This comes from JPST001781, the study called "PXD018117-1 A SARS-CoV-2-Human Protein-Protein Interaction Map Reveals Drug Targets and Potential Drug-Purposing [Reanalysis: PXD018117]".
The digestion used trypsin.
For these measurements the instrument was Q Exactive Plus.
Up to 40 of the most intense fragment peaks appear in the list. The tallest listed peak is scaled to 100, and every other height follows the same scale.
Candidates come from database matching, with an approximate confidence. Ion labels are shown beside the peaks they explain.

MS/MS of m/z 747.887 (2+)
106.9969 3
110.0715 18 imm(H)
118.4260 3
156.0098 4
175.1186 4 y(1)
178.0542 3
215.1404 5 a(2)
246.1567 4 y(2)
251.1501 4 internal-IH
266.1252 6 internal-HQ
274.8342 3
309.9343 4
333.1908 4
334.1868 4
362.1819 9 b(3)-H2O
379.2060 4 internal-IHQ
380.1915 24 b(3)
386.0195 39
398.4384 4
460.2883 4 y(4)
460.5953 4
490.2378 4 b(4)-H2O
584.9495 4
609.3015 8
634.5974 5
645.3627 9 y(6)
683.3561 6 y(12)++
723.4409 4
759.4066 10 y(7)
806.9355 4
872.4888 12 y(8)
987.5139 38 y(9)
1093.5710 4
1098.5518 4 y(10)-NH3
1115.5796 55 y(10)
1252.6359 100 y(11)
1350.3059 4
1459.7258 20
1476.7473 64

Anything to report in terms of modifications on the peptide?
No, none.

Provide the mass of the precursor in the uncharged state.
(m/z − 1.00728) × 2 = 1493.759 Da.

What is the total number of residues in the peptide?
It has 13 residues.

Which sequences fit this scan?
{"EIHQDLNGQLTAR": "99%"}

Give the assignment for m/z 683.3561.
m/z 683.3561 = y(12)++; the last 12 residues (IHQDLNGQLTAR), charge 2+.